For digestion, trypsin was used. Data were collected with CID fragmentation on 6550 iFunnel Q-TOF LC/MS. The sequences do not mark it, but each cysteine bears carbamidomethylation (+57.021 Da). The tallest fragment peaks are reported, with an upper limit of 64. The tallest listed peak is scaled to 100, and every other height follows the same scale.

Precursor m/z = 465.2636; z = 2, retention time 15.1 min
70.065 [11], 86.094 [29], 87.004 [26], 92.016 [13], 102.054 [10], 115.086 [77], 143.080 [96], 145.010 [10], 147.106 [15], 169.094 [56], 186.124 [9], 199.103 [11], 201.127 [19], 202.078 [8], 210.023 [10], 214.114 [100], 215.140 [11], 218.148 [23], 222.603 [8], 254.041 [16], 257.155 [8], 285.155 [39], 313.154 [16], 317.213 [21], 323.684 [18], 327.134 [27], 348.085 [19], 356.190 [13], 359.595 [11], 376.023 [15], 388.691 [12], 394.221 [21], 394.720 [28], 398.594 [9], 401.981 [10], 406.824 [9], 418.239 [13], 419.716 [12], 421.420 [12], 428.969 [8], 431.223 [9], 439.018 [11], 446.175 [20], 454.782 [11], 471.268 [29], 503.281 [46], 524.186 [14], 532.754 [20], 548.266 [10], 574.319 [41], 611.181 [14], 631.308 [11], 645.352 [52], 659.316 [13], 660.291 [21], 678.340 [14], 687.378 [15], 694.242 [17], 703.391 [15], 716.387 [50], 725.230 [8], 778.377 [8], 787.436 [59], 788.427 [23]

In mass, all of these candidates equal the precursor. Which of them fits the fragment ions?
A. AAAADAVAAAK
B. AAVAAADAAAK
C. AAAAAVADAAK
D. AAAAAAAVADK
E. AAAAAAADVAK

Candidate E.

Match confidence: 0.90
Labelled peaks:
218.15,y2
317.21,y3
503.28,y5
574.32,y6
645.35,y7
716.39,y8
787.44,y9
394.22,y9++
143.08,b2
214.11,b3
285.16,b4
356.19,b5
201.13,y2-NH3
115.09,a2
186.12,a3